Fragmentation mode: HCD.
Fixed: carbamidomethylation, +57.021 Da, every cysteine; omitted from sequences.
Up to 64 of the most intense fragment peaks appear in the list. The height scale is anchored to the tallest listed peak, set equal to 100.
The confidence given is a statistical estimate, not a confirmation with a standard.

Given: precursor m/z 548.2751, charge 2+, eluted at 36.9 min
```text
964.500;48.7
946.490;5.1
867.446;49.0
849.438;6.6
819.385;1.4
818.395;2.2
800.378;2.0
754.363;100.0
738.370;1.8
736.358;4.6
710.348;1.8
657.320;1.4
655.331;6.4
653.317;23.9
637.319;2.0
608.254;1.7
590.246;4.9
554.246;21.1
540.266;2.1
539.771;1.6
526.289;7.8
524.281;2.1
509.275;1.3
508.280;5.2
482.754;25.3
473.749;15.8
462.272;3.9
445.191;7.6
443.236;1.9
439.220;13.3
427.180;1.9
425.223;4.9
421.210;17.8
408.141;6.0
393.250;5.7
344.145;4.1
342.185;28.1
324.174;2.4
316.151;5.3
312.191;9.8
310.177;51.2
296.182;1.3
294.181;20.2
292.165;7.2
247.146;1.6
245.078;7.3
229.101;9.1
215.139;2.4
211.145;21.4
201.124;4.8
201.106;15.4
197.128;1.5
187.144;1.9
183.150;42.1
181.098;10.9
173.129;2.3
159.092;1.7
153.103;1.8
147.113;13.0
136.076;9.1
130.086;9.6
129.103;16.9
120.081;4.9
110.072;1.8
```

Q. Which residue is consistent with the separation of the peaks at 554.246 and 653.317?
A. Delta = 99.071; match: valine (V) (residue mass 99.068).

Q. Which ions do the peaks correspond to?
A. y(1) +K = 147.113, y(2) +Y = 310.177, y(3) +E = 439.220, y(4) +D = 554.246, y(5) +V = 653.317, y(6) +T = 754.363, y(7) +L = 867.446, y(8) +P = 964.500, y(8)(2+) = 482.754, b(2) +MP = 229.101, b(3) +L = 342.185, b(4) +T = 443.236, y(1)-H2O = 129.103, y(1)-NH3 = 130.086, y(2)-H2O = 292.165, y(3)-H2O = 421.210, y(6)-H2O = 736.358, y(7)-H2O = 849.438, y(8)-H2O = 946.490, y(8)-H2O(2+) = 473.749, b(3)-H2O = 324.174, b(4)-H2O = 425.223, a(2) = 201.106, int. TV-CO = 173.129, int. PL-CO = 183.150, int. LT-CO = 187.144, int. LT-H2O = 197.128, int. TV = 201.124, int. PL = 211.145, int. LT = 215.139, int. DE = 245.078, int. PLT-H2O = 294.181, int. PLT = 312.191, int. TVD = 316.151, int. VDE = 344.145, int. DEY = 408.141, int. TVDE = 445.191, int. PLTVD = 526.289, int. PLTVDE = 655.331, Y immonium = 136.076

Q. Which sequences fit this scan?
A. {"MPLTVDEYK": "firm"}

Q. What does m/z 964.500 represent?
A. The ion at m/z 964.500 is y(8), corresponding to the last 8 residues (PLTVDEYK), charge 1+.

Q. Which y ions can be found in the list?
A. y1, y2, y3, y4, y5, y6, y7 and y8.

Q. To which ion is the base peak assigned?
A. That peak, m/z 754.363, is y(6): the last 6 residues (TVDEYK), charge 1+.